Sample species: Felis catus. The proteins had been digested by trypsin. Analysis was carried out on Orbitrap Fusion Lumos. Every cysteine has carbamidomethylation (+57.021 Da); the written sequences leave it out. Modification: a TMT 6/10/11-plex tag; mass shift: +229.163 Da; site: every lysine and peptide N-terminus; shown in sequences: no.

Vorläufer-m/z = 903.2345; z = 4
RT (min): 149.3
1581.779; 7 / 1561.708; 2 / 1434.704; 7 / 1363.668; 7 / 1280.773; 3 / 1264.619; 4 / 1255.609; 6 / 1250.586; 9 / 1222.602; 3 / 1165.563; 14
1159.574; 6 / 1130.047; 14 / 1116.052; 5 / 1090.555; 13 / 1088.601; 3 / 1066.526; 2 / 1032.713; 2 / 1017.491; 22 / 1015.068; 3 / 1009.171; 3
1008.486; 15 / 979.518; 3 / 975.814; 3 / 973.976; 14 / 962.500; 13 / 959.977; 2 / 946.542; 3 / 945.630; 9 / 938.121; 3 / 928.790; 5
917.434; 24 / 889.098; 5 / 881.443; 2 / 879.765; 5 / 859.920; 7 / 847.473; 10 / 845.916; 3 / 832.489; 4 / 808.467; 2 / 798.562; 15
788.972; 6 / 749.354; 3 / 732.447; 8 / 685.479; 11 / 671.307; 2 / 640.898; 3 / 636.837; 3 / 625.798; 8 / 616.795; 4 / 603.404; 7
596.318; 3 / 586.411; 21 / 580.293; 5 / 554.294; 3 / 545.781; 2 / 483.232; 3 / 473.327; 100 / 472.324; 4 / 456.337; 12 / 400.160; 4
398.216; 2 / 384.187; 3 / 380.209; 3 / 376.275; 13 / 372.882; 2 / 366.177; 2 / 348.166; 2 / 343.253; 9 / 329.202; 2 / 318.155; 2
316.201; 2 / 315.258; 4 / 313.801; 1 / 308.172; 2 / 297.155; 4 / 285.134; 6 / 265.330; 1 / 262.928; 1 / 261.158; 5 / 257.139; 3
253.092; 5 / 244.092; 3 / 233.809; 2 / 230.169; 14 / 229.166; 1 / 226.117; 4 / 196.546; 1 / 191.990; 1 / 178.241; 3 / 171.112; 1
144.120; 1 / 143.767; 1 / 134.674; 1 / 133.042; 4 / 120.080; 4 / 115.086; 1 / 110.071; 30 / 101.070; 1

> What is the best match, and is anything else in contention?
  IIFEDDQCLAFHDISPQAPTHFLVIPK, 99%

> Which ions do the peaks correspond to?
Imm-Q = 101.07, Imm-H = 110.07, Imm-F = 120.08, Imm-C(cam) = 133.04, PQ internal = 226.12, whole tag = 230.17, DQ internal = 244.09, HD internal = 253.09, FH-CO internal = 257.14, IF internal = 261.16, FH internal = 285.13, PQA internal = 297.16, a1 = 315.26, b1 = 343.25, HDI internal = 366.18, y1 = 376.28, SPQA internal = 384.19, HFL internal = 398.22, FHD internal = 400.16, b2 = 456.34, y2 = 473.33, PTHF internal = 483.23, y3 = 586.41, PTHFL internal = 596.32, b3 = 603.40, y9(2+) = 640.90, y4 = 685.48, b4 = 732.45, y12(2+) = 788.97, y5 = 798.56, y13(2+) = 832.49, b5 = 847.47, b12(2+) = 859.92, b21(3+) = 889.10, b13(2+) = 917.43, b22(3+) = 938.12, y6 = 945.63, y15(2+) = 946.54, b6 = 962.50, b14(2+) = 973.98, b23(3+) = 975.81, b15-H2O(2+) = 1008.49, y16(2+) = 1015.07, b15(2+) = 1017.49, y17(2+) = 1088.60, b7 = 1090.56, b17(2+) = 1130.05, b18(2+) = 1165.56, b8 = 1250.59, b20-H2O(2+) = 1255.61, b20(2+) = 1264.62, b9 = 1363.67, b10 = 1434.70, b11 = 1581.78